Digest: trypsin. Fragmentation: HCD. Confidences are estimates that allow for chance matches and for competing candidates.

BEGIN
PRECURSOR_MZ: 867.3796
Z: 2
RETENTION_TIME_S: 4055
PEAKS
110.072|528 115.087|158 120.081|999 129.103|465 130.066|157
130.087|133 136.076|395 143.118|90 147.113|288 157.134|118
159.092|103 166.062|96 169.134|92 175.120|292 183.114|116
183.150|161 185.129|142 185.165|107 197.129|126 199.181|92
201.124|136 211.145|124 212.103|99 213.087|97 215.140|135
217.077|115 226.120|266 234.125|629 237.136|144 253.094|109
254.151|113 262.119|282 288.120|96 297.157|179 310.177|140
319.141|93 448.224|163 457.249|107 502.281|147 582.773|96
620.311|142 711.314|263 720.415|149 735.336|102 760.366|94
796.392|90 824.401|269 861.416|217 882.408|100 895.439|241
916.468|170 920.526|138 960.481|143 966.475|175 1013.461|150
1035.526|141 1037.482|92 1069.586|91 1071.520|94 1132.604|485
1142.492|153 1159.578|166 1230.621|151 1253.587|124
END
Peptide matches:
1. NFGSSVEMFDYFYK (prob. 0.99)
Molecular formula: C82H108N16O24S
Precursor error: +0.2 ppm
Explained intensity: 34%
Backbone bonds with an ion: 9 of 13
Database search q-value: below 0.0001
Order taken from the database: N1-F2, S4-V6, E7-M8
Peak labels: imm F at 120.08; y1-H2O at 129.10; y1-NH3 at 130.09; imm Y at 136.08; y1 at 147.11; a2 at 234.13; b2 at 262.12; y2 at 310.18; b3 at 319.14; y3 at 457.25; y4 at 620.31; y5 at 735.34; y6 at 882.41; y8 at 1142.49